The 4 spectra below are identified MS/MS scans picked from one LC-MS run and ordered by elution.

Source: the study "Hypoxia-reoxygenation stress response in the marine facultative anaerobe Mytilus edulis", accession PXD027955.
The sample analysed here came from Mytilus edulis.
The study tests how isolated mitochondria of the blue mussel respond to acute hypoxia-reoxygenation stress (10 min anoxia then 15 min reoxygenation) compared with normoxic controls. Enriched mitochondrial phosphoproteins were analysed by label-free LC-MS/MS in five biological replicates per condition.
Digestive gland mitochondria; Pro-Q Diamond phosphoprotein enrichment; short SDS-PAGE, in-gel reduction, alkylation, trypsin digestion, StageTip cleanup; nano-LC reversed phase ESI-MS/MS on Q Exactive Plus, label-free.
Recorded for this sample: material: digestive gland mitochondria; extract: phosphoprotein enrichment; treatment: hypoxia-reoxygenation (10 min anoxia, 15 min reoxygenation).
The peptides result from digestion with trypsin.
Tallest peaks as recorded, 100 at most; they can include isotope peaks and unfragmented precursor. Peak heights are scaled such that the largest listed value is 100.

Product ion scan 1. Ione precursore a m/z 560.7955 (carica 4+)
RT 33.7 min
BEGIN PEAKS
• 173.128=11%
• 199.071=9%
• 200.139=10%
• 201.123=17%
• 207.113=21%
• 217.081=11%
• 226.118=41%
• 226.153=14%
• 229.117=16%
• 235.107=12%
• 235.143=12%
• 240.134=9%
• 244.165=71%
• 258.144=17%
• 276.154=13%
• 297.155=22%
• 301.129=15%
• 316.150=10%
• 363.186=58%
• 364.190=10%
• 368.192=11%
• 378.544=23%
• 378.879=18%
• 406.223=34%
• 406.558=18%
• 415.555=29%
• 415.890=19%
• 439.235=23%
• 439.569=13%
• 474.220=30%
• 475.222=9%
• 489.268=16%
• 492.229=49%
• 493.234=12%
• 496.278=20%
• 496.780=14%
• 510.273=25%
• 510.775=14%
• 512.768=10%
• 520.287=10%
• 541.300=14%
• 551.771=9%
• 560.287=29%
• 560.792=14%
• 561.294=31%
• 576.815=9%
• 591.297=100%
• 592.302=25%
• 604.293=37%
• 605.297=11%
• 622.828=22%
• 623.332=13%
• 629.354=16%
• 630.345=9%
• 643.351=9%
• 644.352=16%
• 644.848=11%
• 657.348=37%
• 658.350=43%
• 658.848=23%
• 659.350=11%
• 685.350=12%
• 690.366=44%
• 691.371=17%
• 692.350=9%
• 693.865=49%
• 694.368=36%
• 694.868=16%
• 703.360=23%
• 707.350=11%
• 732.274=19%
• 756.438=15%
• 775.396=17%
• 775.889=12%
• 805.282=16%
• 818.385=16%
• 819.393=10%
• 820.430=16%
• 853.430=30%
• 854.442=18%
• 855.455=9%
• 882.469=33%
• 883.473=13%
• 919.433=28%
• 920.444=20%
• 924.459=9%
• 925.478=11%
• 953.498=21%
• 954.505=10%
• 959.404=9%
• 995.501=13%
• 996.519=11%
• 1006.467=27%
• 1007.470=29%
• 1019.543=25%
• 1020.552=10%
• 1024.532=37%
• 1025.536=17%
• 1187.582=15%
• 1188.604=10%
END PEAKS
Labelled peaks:
y2 +EK: 276.154
y3 +S: 363.186
y4 +E: 492.229
y5 +V: 591.297
y6 +V: 690.366
y7 +Y: 853.430
y8 +A: 924.459
y9 +A: 995.501
b2 +YA: 235.107
b7++: 406.223
b9 +AH: 1019.543
b9++: 510.273
b11++ +PQ: 622.828
b11+++: 415.555
b12++ +A: 658.350
b12+++: 439.235
b13++ +A: 693.865
b14++ +Y: 775.396
y2-H2O: 258.144
y4-H2O: 474.220
b13-NH3++: 685.350
a2: 207.113
ES-H2O internal: 199.071
AK internal: 200.139
VE-CO internal: 201.123
ES internal: 217.081
PQ internal: 226.118
KP internal: 226.153
VE internal: 229.117
PQA internal: 297.155
VES internal: 316.150
PQAA internal: 368.192
PITHA internal: 520.287
PITHAH internal: 657.348
y3 isotope: 364.190
b11+++ isotope: 415.890
b12+++ isotope: 439.569
y4-H2O isotope: 475.222
y4 isotope: 493.234
b9++ isotope: 510.775
y5 isotope: 592.302
b11++ isotope: 623.332
b12++ isotope: 658.848
b12++ 2nd isotope: 659.350
y6 isotope: 691.371
b13++ isotope: 694.368
b13++ 2nd isotope: 694.868
b9 isotope: 1020.552
Putative IDs:
1. YAKPITHAHPQAAYVVESEK as its M+1 isotope (confidence 99%)
Residues the ladder does not order: Y1-A2, K3-H7, A8-H9, P10-Q11, E19-K20

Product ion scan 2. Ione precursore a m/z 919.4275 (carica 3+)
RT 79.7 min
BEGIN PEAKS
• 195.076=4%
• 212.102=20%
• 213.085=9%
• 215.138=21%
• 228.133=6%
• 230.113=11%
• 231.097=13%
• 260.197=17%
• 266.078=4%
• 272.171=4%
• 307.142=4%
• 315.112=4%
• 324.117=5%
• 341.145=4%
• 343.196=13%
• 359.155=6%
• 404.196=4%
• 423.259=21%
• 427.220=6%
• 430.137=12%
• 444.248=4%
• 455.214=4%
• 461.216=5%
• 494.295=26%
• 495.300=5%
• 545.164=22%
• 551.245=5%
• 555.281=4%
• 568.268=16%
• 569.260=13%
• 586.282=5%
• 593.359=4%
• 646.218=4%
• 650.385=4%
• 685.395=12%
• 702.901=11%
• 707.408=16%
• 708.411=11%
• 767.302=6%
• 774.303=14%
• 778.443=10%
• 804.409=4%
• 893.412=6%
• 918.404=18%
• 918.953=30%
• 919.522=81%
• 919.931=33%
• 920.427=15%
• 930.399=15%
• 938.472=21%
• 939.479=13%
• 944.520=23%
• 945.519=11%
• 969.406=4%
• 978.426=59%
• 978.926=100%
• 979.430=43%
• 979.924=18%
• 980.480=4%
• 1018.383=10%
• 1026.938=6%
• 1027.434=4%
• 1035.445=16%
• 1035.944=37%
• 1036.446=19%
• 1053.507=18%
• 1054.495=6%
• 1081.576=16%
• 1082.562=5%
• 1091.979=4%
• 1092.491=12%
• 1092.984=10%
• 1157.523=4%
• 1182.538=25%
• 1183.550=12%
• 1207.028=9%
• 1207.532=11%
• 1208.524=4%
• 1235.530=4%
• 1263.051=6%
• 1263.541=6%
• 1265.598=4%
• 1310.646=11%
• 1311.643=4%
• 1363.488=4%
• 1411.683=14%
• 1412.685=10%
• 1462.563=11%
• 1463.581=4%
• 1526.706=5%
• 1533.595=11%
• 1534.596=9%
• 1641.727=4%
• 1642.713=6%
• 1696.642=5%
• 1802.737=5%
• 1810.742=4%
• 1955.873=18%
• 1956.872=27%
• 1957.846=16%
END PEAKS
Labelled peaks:
y2 +IK: 260.197
y3 +Y: 423.259
y4 +A: 494.295
y5 +V: 593.359
y6 +G: 650.385
y7 +G: 707.408
y8 +A: 778.443
y9 +C(cam): 938.472
y10 +D: 1053.507
y11 +E: 1182.538
y12 +K: 1310.646
y13 +T: 1411.683
y14 +D: 1526.706
y15 +D: 1641.727
y18++ +PGC(cam): 978.426
y19++ +N: 1035.445
y20++ +L: 1091.979
y22++ +TE: 1207.028
b2 +TI: 215.138
b3 +Q: 343.196
b4 +T: 444.248
y18-H2O++: 969.406
y19-NH3++: 1026.938
b4-NH3: 427.220
b5-H2O: 555.281
GVA internal: 228.133
PGC(cam) internal: 315.112
QTE-H2O internal: 341.145
QTE internal: 359.155
PGC(cam)D internal: 430.137
PGC(cam)DD internal: 545.164
y4 isotope: 495.300
y7 isotope: 708.411
y9 isotope: 939.479
y18++ isotope: 978.926
y18++ 2nd isotope: 979.430
y18++ 3rd isotope: 979.924
y19-NH3++ isotope: 1027.434
y19++ isotope: 1035.944
y19++ 2nd isotope: 1036.446
y11 isotope: 1183.550
y22++ isotope: 1207.532
y12 isotope: 1311.643
y13 isotope: 1412.685
Putative IDs:
1. TIQTELNPGC(cam)DDTKEDC(cam)AGGVAYIK as its M+1 isotope (confidence 99%)
Residues the ladder does not order: T1-I2, P8-C10, I24-K25

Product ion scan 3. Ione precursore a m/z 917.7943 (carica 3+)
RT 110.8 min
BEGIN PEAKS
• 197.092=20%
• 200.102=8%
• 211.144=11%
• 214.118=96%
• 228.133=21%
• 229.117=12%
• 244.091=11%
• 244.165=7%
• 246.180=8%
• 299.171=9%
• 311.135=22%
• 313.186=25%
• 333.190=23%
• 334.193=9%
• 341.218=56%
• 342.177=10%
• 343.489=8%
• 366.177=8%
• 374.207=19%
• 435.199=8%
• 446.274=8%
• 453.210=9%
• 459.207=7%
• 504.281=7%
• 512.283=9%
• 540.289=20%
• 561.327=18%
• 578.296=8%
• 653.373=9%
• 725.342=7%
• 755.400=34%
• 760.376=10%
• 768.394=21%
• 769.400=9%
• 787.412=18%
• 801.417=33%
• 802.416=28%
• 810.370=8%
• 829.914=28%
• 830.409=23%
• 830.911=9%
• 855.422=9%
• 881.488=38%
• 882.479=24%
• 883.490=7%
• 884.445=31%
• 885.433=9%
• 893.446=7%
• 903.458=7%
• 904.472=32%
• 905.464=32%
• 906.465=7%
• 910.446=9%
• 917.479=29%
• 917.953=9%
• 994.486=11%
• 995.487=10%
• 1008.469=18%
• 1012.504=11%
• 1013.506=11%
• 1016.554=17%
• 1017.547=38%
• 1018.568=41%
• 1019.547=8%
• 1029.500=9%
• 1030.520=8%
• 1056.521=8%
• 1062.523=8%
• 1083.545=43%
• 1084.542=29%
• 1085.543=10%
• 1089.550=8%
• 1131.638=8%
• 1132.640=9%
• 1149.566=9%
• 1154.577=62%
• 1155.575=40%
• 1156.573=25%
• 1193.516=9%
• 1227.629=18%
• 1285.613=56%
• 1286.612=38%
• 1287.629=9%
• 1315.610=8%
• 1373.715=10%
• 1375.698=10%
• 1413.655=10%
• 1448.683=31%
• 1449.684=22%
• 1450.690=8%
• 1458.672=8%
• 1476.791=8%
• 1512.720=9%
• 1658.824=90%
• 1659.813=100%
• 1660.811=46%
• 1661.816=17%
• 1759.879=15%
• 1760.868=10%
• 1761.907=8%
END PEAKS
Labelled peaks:
y2 +VK: 246.180
y5 +SEV: 561.327
y7 +GH: 755.400
y8 +E: 884.445
y9 +Q: 1012.504
y10 +A: 1083.545
y11 +A: 1154.577
y12 +M: 1285.613
y13 +Y: 1448.683
y15 +PL: 1658.824
y15++: 829.914
y16 +T: 1759.879
b2 +VN: 214.118
b3 +V: 313.186
b5 +QA: 512.283
b7 +QF: 787.412
y9-H2O: 994.486
b2-NH3: 197.092
VQA internal: 299.171
NVQ internal: 342.177
PLY internal: 374.207
FGFT internal: 453.210
y15++ isotope: 830.409
y15++ 2nd isotope: 830.911
y9-H2O isotope: 995.487
y9 isotope: 1013.506
y10 isotope: 1084.542
y10 2nd isotope: 1085.543
y11 isotope: 1155.575
y11 2nd isotope: 1156.573
y12 isotope: 1286.612
y13 isotope: 1449.684
y13 2nd isotope: 1450.690
y15 isotope: 1659.813
y15 2nd isotope: 1660.811
y15 3rd isotope: 1661.816
y16 isotope: 1760.868
Putative IDs:
1. VNVQAQFGFTPLYMAAQEGHSEVVK as its M+1 isotope (confidence 99%)
Residues the ladder does not order: V1-N2, Q4-A5, Q6-F7, G8-F9, P11-L12, G19-H20, S21-V23, V24-K25

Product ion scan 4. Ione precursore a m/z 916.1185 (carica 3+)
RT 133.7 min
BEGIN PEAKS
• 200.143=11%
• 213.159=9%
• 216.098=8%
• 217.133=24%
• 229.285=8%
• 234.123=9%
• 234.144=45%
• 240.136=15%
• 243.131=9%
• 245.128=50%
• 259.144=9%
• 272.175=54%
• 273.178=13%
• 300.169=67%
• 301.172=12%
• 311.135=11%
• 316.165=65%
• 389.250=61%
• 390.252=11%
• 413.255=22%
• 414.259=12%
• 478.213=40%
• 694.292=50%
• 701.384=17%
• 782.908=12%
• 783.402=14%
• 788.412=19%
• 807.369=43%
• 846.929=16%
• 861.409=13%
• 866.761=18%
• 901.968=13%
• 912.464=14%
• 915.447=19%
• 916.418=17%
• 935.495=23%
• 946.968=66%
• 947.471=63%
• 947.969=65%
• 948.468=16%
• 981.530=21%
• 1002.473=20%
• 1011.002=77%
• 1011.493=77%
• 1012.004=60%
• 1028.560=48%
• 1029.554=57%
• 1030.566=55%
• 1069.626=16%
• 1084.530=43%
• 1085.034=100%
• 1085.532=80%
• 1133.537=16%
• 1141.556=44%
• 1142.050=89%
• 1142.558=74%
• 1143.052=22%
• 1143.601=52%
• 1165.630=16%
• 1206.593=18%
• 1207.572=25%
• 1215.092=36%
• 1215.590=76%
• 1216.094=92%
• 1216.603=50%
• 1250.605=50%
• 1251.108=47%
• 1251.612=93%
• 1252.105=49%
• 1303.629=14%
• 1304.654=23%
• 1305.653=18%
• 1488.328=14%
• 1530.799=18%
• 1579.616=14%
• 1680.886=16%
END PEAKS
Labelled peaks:
y3 +ITR: 389.250
y14++: 846.929
y16++ +AE: 946.968
y17++ +Q: 1011.002
y18++ +F: 1084.530
y19++ +N: 1141.556
y20++ +F: 1215.092
y21++ +A: 1250.605
b2 +FP: 245.128
b3 +A: 316.165
y11-H2O: 1304.654
a2: 217.133
prec+++: 915.447
y3 isotope: 390.252
y16++ isotope: 947.471
y16++ 2nd isotope: 947.969
y16++ 3rd isotope: 948.468
y18++ isotope: 1085.034
y18++ 2nd isotope: 1085.532
y19++ isotope: 1142.050
y19++ 2nd isotope: 1142.558
y19++ 3rd isotope: 1143.052
y20++ isotope: 1215.590
y20++ 2nd isotope: 1216.094
y20++ 3rd isotope: 1216.603
y21++ isotope: 1251.108
y21++ 2nd isotope: 1251.612
y21++ 3rd isotope: 1252.105
y11-H2O isotope: 1305.653
Putative IDs:
1. FPAFNFQAEELQVFTEERGDITR as its M+2 isotope (confidence 90%)
Residues the ladder does not order: F1-P2, A8-E9, E10-D20, I21-R23